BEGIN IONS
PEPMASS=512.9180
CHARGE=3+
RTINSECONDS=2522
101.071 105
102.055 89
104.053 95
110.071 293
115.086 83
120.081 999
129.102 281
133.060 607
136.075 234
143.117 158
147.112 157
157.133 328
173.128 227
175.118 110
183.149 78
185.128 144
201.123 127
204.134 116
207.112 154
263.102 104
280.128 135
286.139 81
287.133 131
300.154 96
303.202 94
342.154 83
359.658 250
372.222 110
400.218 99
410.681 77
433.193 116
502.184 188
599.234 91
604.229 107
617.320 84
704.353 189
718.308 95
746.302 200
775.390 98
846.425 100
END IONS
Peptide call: ALDMIM[Oxidation]AASGEQVGK
Assignment confidence: weak
Alternatives: ALDM[Oxidation]IMAASGEQVGK - very weak
Measured neutral mass: 1535.732 Da
Peaks accounted for for the leading candidate: {"101.071": "imm(Q)", "102.055": "imm(E)", "104.053": "imm(M)", "129.102": "y1-H2O", "147.112": "y1", "157.133": "a2", "185.128": "b2", "204.134": "y2", "287.133": "internal AASG", "300.154": "b3", "303.202": "y3", "617.320": "y6", "704.353": "y7", "775.390": "y8", "846.425": "y9"}

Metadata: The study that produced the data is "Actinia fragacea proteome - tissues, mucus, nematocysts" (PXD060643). The origin of the sample is Actinia fragacea. Sample details: extract: SDT buffer protein extract, trypsin digest. Cleavage enzyme: trypsin. Which instrument? Q Exactive HF.